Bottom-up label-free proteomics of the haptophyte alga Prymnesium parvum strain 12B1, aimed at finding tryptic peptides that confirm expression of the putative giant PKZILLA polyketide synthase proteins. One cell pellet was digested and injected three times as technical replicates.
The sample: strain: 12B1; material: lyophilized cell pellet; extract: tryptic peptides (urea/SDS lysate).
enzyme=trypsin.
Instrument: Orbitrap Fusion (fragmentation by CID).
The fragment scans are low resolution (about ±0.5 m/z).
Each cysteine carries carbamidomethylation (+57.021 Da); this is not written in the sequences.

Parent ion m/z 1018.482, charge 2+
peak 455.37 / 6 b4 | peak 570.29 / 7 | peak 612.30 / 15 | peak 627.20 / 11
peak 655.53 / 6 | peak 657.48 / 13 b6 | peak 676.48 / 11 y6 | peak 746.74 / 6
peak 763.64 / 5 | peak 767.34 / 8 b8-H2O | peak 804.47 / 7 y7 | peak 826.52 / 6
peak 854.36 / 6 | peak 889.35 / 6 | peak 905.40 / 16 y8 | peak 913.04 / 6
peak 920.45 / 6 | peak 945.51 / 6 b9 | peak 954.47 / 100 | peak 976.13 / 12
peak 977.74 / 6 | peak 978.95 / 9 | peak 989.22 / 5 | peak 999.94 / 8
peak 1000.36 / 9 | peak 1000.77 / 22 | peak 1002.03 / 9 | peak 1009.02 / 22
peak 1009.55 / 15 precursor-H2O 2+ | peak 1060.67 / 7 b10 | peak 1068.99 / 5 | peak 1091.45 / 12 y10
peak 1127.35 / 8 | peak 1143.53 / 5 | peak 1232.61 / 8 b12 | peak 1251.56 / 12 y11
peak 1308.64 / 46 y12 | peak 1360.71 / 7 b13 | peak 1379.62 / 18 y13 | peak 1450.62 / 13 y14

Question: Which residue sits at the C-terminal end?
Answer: Lysine [K].

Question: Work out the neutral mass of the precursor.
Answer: With 1.00728 as the proton mass, (m/z − 1.00728) × 2 = 2034.949 Da.

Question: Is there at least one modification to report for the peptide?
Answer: No, nothing to report.

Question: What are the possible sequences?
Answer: VLLEMAAGCDATQTDALEK
Estimated confidence: 99%

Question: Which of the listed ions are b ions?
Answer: b4, b6, b9, b10, b12 and b13.

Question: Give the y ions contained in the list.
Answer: y6, y7, y8, y10, y11, y12, y13 and y14.